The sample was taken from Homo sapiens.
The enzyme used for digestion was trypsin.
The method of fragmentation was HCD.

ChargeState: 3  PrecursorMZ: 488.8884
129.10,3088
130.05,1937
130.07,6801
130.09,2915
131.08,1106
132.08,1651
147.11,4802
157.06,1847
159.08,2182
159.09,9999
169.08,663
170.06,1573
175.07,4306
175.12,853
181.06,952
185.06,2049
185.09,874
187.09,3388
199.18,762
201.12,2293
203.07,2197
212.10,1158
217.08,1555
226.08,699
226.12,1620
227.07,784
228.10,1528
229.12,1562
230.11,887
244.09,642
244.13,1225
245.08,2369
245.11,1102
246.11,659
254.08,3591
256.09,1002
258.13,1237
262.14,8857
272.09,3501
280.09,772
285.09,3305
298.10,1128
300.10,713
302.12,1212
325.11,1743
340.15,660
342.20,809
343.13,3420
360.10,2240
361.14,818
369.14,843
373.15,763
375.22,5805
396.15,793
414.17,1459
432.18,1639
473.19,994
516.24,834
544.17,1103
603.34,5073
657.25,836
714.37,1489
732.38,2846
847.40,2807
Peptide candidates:
#1 DSSAAWDEDLLDK (high)
Error: +1.2 ppm; Matched intensity: 68%; Backbone bonds with an ion: 9 of 12; Protein's organism: Homo sapiens; Measured neutral mass: 1463.643 Da
Marked peaks: {"129.10": "y1-H2O", "130.09": "y1-NH3", "131.08": "SA-CO internal", "147.11": "y1", "159.08": "SA internal", "159.09": "immonium W", "175.07": "a2", "185.06": "b2-H2O", "201.12": "DL-CO internal", "203.07": "b2", "212.10": "SAA-H2O internal", "217.08": "DE-CO internal", "227.07": "DE-H2O internal", "228.10": "SSA-H2O internal", "229.12": "DL internal", "230.11": "SAA internal", "244.13": "y2-H2O", "245.08": "DE internal", "245.11": "y2-NH3", "246.11": "SSA internal", "262.14": "y2", "272.09": "b3-H2O", "302.12": "WD internal", "342.20": "DLL internal", "343.13": "b4-H2O", "360.10": "DED internal", "361.14": "b4", "373.15": "AWD internal", "375.22": "y3", "414.17": "b5-H2O", "432.18": "b5", "473.19": "DEDL internal", "603.34": "y5", "714.37": "y6-H2O", "732.38": "y6", "847.40": "y7"}